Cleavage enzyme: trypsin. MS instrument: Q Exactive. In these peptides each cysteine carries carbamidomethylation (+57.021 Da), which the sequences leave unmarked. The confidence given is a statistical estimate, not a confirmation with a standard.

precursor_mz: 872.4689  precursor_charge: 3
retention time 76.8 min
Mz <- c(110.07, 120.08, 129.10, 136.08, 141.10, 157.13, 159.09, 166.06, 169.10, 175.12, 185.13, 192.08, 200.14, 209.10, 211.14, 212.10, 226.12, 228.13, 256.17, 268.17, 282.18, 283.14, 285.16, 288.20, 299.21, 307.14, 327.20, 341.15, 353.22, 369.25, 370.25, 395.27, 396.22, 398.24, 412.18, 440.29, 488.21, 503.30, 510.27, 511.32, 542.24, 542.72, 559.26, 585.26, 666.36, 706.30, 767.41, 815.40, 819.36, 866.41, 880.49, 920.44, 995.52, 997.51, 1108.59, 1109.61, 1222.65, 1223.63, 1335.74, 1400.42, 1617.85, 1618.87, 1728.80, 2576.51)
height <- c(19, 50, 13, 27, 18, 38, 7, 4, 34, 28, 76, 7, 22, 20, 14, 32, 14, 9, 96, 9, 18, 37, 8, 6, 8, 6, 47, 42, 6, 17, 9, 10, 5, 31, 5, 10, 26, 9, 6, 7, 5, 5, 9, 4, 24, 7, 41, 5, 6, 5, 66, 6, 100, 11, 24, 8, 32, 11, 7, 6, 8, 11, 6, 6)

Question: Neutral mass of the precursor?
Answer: The m/z less the proton mass (1.00728), all multiplied by 3, is 2614.385 Da.

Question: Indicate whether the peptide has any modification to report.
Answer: No.

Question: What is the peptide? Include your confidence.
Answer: ALALAAPNEFPANLNIDLTYNTLR
Match confidence: 0.99

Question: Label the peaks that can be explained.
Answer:
  175.12 y1
  288.20 y2
  503.30 y4
  666.36 y5
  767.41 y6
  880.49 y7
  995.52 y8
  1108.59 y9
  1222.65 y10
  1335.74 y11
  1617.85 y14
  185.13 b2
  256.17 b3
  369.25 b4
  440.29 b5
  511.32 b6
  157.13 a2
  141.10 int(AP-CO)
  169.10 int(AP)
  200.14 int(NL-CO)
  212.10 int(PN)
  228.13 int(NL)
  283.14 int(APN)
  327.20 int(ALAA)
  341.15 int(PNE)
  353.22 int(LAAP)
  396.22 int(PANL)
  412.18 int(APNE)
  488.21 int(PNEF)
  585.26 int(PNEFP)
  120.08 immonium F
  136.08 immonium Y

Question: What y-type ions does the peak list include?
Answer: y1, y2, y4, y5, y6, y7, y8, y9, y10, y11 and y14.

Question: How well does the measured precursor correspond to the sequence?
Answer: The calculated m/z comes out at 872.4658, for an error of +3.6 ppm.

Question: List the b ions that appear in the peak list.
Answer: b2, b3, b4, b5 and b6.